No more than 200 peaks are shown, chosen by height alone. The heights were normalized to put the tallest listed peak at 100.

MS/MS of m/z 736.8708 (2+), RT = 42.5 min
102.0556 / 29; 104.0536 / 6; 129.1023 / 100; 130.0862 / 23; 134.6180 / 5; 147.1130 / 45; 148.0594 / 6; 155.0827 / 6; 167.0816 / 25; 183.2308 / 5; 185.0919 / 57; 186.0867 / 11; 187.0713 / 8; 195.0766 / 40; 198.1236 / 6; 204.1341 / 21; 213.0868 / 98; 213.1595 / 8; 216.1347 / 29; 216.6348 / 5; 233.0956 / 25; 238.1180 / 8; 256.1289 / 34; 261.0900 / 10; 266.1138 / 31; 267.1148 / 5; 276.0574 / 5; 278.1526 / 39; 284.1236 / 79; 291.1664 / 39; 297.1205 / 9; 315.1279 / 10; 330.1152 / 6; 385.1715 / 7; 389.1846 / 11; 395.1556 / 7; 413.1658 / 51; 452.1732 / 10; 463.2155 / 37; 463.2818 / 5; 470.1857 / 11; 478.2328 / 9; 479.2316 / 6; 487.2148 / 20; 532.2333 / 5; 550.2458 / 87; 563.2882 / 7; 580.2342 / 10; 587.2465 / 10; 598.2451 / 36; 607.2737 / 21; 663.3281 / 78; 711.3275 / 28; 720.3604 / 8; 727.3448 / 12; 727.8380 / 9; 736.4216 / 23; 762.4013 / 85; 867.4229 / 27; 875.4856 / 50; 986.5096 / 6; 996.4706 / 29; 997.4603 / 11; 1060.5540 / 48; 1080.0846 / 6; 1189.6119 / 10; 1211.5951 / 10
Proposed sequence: [Delta:H(2)C(2)]-EGAEGQIVLSGDSGK (confidence 0.90)
Mods: an acetaldehyde adduct on the N-terminus | Theoretical neutral mass: 1471.7155 Da | Precursor mass error: +7.9 ppm | Cleavages seen: 12 of 14 | From protein: Cadherin-16 (CDH16, O75309) | Residues: 49-63 | Neutral mass: 1471.727 Da
Labelled peaks: {"129.1023": "y1-H2O", "213.0868": "b2", "550.2458": "y6", "762.4013": "y8", "284.1236": "b3", "663.3281": "y7", "185.0919": "a2", "413.1658": "b4", "875.4856": "y9", "1060.5540": "y11", "147.1130": "y1", "195.0766": "b2-H2O", "291.1664": "y3", "463.2155": "y5", "598.2451": "b6", "256.1289": "a3", "266.1138": "b3-H2O", "102.0556": "imm E", "711.3275": "b7", "130.0862": "y1-NH3", "204.1341": "y2", "470.1857": "b5", "186.0867": "int. GQ", "1189.6119": "y12", "315.1279": "int. EGQ", "452.1732": "b5-H2O", "580.2342": "b6-H2O", "297.1205": "int. EGQ-H2O", "187.0713": "int. EG", "213.1595": "int. IV", "395.1556": "b4-H2O", "385.1715": "a4", "986.5096": "y10-NH3", "267.1148": "b3-H2O 13C", "532.2333": "y6-H2O"}

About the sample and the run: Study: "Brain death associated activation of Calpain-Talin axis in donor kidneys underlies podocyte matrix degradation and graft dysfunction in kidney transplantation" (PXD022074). Organism of origin: Homo sapiens. Sample details: run type: fraction series; material: kidney cortex biopsy, pooled; fraction: gel slice 07. The enzyme used for digestion was trypsin. Analysis was carried out on Q Exactive HF.